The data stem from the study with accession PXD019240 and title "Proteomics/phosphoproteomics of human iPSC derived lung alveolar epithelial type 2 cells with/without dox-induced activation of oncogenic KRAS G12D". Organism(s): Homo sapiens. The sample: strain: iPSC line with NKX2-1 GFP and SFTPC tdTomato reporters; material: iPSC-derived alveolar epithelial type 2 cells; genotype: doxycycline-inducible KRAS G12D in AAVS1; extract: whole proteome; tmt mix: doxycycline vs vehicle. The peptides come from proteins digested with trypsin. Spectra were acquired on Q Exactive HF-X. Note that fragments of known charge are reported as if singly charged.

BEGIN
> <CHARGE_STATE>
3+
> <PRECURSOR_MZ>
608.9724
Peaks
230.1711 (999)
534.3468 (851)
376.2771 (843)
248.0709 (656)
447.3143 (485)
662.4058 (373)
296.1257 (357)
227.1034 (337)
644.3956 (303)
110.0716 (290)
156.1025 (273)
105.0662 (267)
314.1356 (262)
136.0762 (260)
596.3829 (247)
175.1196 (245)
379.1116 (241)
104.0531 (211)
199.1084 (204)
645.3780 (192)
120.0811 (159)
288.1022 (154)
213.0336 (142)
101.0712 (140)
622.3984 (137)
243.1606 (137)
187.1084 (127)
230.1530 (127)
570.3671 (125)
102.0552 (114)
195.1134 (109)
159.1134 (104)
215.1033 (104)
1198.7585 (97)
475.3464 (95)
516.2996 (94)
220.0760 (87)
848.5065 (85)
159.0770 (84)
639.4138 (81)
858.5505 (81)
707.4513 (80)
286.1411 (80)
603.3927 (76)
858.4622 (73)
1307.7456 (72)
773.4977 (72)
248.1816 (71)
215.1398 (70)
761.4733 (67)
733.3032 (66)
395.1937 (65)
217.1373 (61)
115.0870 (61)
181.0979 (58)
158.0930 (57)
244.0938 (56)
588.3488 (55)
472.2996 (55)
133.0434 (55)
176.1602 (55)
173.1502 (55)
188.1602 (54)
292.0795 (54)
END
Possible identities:
- SC[+57.0215]MLTGTPESVQSAK[+229.1629]	almost certain, 99%
Mods: carbamidomethylation on C2 and a TMT 6/10/11-plex tag on K15 | Error: -0.4 ppm | Share of listed intensity explained: 54% | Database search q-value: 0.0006 | Species: Homo sapiens | Observed mass: 1823.895 Da | Residues the ladder does not order: S1-C2, L4-E9
Annotated peaks: 376.2771 y1 | 447.3143 y2 | 534.3468 y3 | 662.4058 y4 | 761.4733 y5 | 848.5065 y6 | 248.0709 b2 | 379.1116 b3 | 644.3956 y4-H2O | 645.3780 y4-NH3 | 733.3032 b7-H2O | 220.0760 a2 | 296.1257 internal-PES-H2O | 314.1356 internal-PES | 101.0712 Q immonium | 102.0552 E immonium | 104.0531 M immonium | 133.0434 C(cam) immonium | 230.1711 tag ion